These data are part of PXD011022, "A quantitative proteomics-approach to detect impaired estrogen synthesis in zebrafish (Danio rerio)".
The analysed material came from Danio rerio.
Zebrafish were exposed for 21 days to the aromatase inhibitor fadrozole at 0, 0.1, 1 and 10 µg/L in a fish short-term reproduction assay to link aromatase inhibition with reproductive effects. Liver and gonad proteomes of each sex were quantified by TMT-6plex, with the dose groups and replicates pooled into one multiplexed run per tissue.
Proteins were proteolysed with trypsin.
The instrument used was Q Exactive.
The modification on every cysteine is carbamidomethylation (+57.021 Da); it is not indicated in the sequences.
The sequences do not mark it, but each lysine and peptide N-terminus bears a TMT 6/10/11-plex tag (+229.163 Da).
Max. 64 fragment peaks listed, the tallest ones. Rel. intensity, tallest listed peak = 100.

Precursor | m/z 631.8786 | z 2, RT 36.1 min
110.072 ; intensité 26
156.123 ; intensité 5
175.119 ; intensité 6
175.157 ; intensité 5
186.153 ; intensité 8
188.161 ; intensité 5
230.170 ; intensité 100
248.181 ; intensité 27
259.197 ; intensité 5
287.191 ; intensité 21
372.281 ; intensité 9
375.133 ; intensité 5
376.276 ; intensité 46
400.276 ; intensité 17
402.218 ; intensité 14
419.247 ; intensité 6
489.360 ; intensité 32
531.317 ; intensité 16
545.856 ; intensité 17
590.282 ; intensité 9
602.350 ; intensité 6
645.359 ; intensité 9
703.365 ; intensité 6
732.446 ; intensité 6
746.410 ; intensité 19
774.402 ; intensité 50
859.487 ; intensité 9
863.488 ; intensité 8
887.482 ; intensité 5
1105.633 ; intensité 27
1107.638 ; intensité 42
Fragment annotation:
ion	m/z
y1 +K	376.276
y2 +I	489.360
b1 +G	287.191
b2 +D	402.218
b4 +MG	590.282
b5 +L	703.365
b6 +A	774.402
b7 +I	887.482
a1	259.197
a6	746.410
a7	859.487
cleaved tag	230.170
Best hit: GDMGLAIK
Probability correct: 0.99
Molecular formula: C50[13C]8H101N11[15N]2O15S
Monoisotopic mass: 1261.7470 Da
Share of listed intensity explained: 56%
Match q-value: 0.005
Source protein: Hydroxysteroid dehydrogenase-like protein 2 (hsdl2, Q6P5L8)
Position in protein: 396-403
Organism: Danio rerio
Observed mass: 1261.743 Da